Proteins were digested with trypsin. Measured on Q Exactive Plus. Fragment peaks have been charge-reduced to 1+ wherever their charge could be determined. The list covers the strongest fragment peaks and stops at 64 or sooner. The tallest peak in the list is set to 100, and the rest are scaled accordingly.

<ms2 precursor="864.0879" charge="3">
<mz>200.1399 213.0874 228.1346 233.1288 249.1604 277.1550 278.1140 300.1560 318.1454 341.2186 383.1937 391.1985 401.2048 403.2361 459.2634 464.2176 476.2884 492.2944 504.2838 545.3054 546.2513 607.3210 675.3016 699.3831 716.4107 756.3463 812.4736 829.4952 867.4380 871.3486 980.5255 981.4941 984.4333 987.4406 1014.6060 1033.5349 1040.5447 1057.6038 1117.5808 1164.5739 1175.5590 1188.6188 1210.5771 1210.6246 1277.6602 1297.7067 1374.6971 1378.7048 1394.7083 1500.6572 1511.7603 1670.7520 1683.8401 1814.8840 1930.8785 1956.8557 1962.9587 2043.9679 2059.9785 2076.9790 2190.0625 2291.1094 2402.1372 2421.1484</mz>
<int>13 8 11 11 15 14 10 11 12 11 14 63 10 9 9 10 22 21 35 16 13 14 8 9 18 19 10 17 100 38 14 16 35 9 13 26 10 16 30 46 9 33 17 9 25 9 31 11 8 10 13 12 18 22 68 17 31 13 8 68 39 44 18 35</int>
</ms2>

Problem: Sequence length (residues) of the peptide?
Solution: Residue count: 22.

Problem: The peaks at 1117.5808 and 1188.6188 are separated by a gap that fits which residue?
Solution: Here the gap is 71.0380, a match for alanine (A) with its residue mass of 71.0371.

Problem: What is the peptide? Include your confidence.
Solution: AVETIDFMTAHWAHLPYDFLGR
Confidence in the match: 0.99

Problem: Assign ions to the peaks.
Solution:
- y7, 867.4380
- y17, 2076.9790
- y19, 2291.1094
- y18, 2190.0625
- y10, 1188.6188
- y11, 1374.6971
- y9, 1117.5808
- y15, 1814.8840
- y4, 492.2944
- y20-H2O, 2402.1372
- y14, 1683.8401
- y20 2+, 1210.5771
- y5, 607.3210
- b4-H2O, 383.1937
- y8, 980.5255
- y12, 1511.7603
- b3, 300.1560
- b4, 401.2048

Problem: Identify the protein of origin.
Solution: GMP synthase [glutamine-hydrolyzing] (guaA, A0A411IPQ4), residues 474 to 495; the same sequence is also encoded elsewhere (other genes: 2).

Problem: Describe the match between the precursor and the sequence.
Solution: A theoretical m/z of 864.0898 puts the error at -2.2 ppm.

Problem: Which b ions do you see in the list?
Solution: b3 and b4.

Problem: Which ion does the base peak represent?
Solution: What appears at m/z 867.4380 is y7, namely the last 7 residues (PYDFLGR), charge 1+.